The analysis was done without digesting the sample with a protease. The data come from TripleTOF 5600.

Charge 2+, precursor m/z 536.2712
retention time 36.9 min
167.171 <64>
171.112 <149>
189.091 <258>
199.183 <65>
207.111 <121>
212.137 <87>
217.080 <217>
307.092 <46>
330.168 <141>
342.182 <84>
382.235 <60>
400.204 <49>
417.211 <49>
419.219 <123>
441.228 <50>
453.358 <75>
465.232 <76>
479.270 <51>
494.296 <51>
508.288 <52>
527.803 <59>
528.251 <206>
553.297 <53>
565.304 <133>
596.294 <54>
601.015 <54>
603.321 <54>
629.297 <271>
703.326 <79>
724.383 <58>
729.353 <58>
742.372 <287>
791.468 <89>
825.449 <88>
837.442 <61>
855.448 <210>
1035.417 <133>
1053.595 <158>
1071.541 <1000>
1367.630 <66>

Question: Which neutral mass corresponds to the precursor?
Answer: From (m/z − 1.00728) × 2 we get 1070.528 Da.

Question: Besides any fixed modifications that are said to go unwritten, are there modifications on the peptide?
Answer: Yes. Present: oxidation on M7.

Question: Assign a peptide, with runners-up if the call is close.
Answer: SEIITSM(+15.99)KF (90%)

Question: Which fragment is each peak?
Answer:
| m/z | ion |
|---|---|
| 217.080 | b2 |
| 330.168 | b3 |
| 528.251 | y4 |
| 629.297 | y5 |
| 724.383 | y6-H2O |
| 742.372 | y6 |
| 791.468 | y7-CH4SO |
| 837.442 | y7-H2O |
| 855.448 | y7 |
| 1071.541 | parent |

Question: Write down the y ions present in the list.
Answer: y4, y5, y6 and y7.

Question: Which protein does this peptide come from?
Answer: WD repeat-containing protein 62 (WDR62, O43379), residues 715 to 723.